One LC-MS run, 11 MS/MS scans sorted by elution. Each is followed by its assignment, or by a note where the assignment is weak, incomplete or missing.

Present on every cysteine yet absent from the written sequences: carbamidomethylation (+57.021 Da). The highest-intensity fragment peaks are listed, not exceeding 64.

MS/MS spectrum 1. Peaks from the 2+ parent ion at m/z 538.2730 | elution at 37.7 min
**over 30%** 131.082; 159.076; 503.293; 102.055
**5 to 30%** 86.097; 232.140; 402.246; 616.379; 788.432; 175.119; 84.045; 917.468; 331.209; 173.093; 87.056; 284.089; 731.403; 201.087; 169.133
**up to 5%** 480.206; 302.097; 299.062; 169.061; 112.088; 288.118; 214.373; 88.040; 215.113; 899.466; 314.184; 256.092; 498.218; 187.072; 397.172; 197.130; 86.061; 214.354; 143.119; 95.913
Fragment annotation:
y1: 175.12
y2: 232.14
y3: 331.21
y4: 402.25
y5: 503.29
y6: 616.38
y7: 731.40
y8: 788.43
y9: 917.47
b2: 159.08
b3: 288.12
y2-NH3: 215.11
y3-NH3: 314.18
y9-H2O: 899.47
a2: 131.08
EG-H2O internal: 169.06
TA internal: 173.09
EG internal: 187.07
AE internal: 201.09
EGD-H2O internal: 284.09
EGD internal: 302.10
E-H2O immonium: 84.05
L/I immonium: 86.10
D immonium: 88.04
E immonium: 102.06
R-NH3 immonium: 112.09
Proposed sequence: SAEGDLTAVGR
Confidence in the match: almost certain
Chemical formula: C43H74N14O18 | Share of listed intensity explained: 91% | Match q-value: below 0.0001

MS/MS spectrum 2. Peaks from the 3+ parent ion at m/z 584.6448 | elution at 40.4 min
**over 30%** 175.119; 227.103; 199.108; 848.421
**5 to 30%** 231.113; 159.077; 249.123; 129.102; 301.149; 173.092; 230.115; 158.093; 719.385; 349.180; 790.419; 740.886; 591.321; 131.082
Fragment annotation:
y1: 175.12
y8: 848.42
y13++: 740.89
b2: 159.08
y1-NH3: 158.09
a2: 131.08
PE-CO internal: 199.11
PE internal: 227.10
Proposed sequence: TGIPEIHRPYAAAAER
Confidence in the match: highly likely
Chemical formula: C77H122N24O23 | Share of listed intensity explained: 67% | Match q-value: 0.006

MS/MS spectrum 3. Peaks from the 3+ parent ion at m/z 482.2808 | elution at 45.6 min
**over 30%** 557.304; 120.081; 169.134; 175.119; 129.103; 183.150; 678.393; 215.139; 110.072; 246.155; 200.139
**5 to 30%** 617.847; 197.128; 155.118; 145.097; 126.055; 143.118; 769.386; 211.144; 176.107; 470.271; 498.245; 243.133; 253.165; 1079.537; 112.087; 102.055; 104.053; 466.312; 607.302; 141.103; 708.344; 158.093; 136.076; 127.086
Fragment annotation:
y1: 175.12
y4: 470.27
y5: 557.30
y7: 769.39
y11++: 617.85
b2: 211.14
y1-NH3: 158.09
a2: 183.15
PVLR internal: 466.31
PVLRPD internal: 678.39
R-NH3 immonium: 112.09
Proposed sequence: LPPVLRPDSPPTR
Confidence in the match: highly likely
Chemical formula: C65H109N19O18 | Share of listed intensity explained: 38% | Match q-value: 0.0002

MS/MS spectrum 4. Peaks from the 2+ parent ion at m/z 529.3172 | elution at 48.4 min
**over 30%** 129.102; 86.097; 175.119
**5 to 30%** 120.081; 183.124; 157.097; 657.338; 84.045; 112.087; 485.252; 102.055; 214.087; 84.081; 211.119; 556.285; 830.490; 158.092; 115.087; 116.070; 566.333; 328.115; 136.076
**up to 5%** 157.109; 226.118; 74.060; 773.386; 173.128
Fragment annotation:
y1: 175.12
y7: 830.49
b5: 566.33
y1-H2O: 157.11
y1-NH3: 158.09
b2-NH3: 211.12
Q-NH3 immonium: 84.05
L/I immonium: 86.10
R-NH3 immonium: 112.09
F immonium: 120.08
Proposed sequence: RAPQLLFGR
Confidence in the match: highly likely
Chemical formula: C48H80N16O11 | Share of listed intensity explained: 40% | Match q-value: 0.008

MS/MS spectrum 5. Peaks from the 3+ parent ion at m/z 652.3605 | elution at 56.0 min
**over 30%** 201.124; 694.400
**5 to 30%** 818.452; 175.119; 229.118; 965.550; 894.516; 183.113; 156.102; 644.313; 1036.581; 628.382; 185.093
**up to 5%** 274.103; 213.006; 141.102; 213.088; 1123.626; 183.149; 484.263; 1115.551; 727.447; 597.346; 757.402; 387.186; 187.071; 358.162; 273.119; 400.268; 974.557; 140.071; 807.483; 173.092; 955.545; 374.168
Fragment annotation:
y3: 400.27
y5: 628.38
y6: 727.45
y8: 955.55
b7: 644.31
b8: 757.40
b12: 1115.55
Proposed sequence: RQGSSAGLTAADLVLDRPK
Confidence in the match: highly likely
Chemical formula: C82H143N27O28 | Share of listed intensity explained: 8% | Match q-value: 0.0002
Probably mixed in: DIETTGNTSAASIPLATHR/3 at m/z 652.33, with y1 175.12, b2 229.12, b3 358.16, y4 484.26, y5 597.35, y6 694.40, y7 807.48, y8 894.52, y11 1123.63

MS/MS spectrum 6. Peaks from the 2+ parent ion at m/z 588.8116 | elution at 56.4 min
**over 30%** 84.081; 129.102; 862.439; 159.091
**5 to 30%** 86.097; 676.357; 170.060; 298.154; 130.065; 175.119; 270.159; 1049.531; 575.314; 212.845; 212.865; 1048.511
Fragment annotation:
y1: 175.12
y5: 575.31
y6: 676.36
y7: 862.44
y8: 1048.51
b2-NH3: 298.15
K-NH3 immonium: 84.08
L/I immonium: 86.10
W immonium: 159.09
Proposed sequence: KWWTGELTR
Confidence in the match: more likely than not
Other contenders: KWWTGEITR, less likely

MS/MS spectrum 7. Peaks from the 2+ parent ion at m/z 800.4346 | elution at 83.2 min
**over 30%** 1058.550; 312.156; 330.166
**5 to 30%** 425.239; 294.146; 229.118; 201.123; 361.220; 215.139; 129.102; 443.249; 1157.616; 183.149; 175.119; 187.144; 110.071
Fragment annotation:
y1: 175.12
y3: 361.22
y10: 1058.55
y11: 1157.62
b2: 229.12
b3: 330.17
b4: 443.25
b3-H2O: 312.16
b4-H2O: 425.24
a2: 201.12
TL-CO internal: 187.14
TL internal: 215.14
Proposed sequence: EVTLVPIVSEGDVSR
Confidence in the match: highly likely
Chemical formula: C69H118N18O25 | Share of listed intensity explained: 88% | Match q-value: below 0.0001

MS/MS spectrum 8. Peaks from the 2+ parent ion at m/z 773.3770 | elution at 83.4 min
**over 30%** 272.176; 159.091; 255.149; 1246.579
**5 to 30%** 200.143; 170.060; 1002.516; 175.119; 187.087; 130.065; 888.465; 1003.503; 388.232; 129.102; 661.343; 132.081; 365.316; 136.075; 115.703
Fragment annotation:
y1: 175.12
y4: 388.23
y6: 661.34
y9: 888.47
y10: 1002.52
y12: 1246.58
a2: 272.18
W immonium: 159.09
Proposed sequence: WIDENGGLSWAAAR
Confidence in the match: highly likely
Chemical formula: C69H100N20O21 | Share of listed intensity explained: 58% | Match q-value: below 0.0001

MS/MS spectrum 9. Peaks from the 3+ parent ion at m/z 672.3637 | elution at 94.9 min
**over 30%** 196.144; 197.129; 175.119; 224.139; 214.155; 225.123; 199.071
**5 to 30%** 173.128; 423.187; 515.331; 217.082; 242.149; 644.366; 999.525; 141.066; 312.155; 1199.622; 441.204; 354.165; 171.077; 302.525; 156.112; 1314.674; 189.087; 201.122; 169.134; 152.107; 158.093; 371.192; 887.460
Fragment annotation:
y1: 175.12
y5: 515.33
y6: 644.37
y16++: 887.46
b2: 242.15
b3: 371.19
b9: 999.53
y1-NH3: 158.09
y11-NH3: 1199.62
y12-NH3: 1314.67
b2-H2O: 224.14
b2-NH3: 225.12
b3-NH3: 354.17
b4-NH3: 441.20
a2: 214.16
SL-CO internal: 173.13
ES-CO internal: 189.09
ES-H2O internal: 199.07
SL internal: 201.12
ES internal: 217.08
Proposed sequence: QLESLLDSLSEREAGVIR
Confidence in the match: highly likely
Chemical formula: C85H147N25O31 | Share of listed intensity explained: 59% | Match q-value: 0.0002

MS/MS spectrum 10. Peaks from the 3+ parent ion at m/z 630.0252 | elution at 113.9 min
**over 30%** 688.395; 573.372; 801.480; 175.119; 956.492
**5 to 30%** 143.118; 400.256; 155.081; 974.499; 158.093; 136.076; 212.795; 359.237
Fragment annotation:
y1: 175.12
y3: 359.24
y5: 573.37
y6: 688.40
y7: 801.48
b10: 974.50
y1-NH3: 158.09
b10-H2O: 956.49
a2: 143.12
Proposed sequence: GIGRPSTFASIIDTIIAR
Confidence in the match: highly likely
Chemical formula: C84H142N24O25 | Share of listed intensity explained: 85% | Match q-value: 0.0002

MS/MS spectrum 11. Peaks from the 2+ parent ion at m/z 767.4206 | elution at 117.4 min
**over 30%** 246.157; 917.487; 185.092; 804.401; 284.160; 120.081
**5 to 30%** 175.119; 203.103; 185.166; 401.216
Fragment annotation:
y1: 175.12
y2: 246.16
y8: 804.40
y9: 917.49
b2: 203.10
b2-H2O: 185.09
b3-H2O: 284.16
Proposed sequence: TTVTTLLGMALADAR
Confidence in the match: highly likely
Chemical formula: C65H116N18O22S | Share of listed intensity explained: 83% | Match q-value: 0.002

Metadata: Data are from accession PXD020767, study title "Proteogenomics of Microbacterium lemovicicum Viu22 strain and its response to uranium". Sample organism: Microbacterium sp. LEw-1055. Shotgun proteomics of the bacterium Microbacterium lemovicicum Viu22 exposed to 10 µM uranyl nitrate versus an untreated control, sampled at 30 min, 4 h and 24 h. Proteins were identified against a database derived from the strain's complete genome. Proteins separated by SDS-PAGE, bands sliced and digested with trypsin; peptides analysed by nanoLC-MS/MS on a Q Exactive HF with a 180-min gradient. Sample details: strain: Viu22. Peptides were produced with trypsin as the protease. Spectra from Q Exactive HF.